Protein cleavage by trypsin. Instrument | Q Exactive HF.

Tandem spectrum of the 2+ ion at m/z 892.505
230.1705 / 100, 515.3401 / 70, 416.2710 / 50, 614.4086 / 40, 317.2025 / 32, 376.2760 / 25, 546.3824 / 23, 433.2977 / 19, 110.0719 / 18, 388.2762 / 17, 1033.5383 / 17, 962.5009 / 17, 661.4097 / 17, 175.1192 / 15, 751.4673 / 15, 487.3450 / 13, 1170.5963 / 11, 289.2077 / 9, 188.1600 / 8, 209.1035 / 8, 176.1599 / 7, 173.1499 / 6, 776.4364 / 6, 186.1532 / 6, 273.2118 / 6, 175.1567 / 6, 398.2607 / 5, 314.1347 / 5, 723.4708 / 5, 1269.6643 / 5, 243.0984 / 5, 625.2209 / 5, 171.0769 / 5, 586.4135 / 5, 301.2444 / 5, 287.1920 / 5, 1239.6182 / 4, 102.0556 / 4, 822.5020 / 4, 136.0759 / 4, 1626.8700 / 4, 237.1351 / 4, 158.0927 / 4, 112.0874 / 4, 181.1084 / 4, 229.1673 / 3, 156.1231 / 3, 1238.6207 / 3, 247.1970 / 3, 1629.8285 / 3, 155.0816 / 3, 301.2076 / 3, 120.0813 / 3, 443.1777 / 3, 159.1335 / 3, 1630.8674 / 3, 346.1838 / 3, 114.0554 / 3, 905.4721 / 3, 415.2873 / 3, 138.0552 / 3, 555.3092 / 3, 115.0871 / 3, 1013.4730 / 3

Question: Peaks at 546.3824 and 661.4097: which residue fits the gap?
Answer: Delta = 115.0273; match: aspartate (D) (residue mass 115.0269).

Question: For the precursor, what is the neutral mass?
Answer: Result 1782.995 Da; calc: (m/z − 1.00728) × 2.

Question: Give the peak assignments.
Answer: 102.0556 imm(E) | 110.0719 imm(H) | 181.1084 int. HA-CO | 209.1035 int. HA | 230.1705 tag ion | 237.1351 int. VH | 289.2077 a1 | 317.2025 b1 | 376.2760 y1 | 388.2762 a2 | 398.2607 b2-H2O | 415.2873 y2-H2O | 416.2710 b2 | 433.2977 y2 | 487.3450 a3 | 515.3401 b3 | 546.3824 y3 | 586.4135 a4 | 614.4086 b4 | 661.4097 y4 | 723.4708 a5 | 751.4673 b5 | 776.4364 y5 | 822.5020 b6 | 905.4721 y6 | 962.5009 y7 | 1033.5383 y8 | 1170.5963 y9 | 1238.6207 b10 | 1239.6182 b10 M+1 | 1269.6643 y10

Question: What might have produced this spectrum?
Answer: (+229.16)-SVVVHAGEDDLGK(+229.16)
Est. probability: 99%

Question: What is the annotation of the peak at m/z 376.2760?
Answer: The ion y1 gives the peak at m/z 376.2760; it corresponds to the last residue (K), charge 1+.

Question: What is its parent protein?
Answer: Extracellular superoxide dismutase [Cu-Zn] (Sod3, O09164), residues 191 to 203.

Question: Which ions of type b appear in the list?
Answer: b1, b2, b3, b4, b5, b6 and b10.

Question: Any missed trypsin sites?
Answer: No site was missed.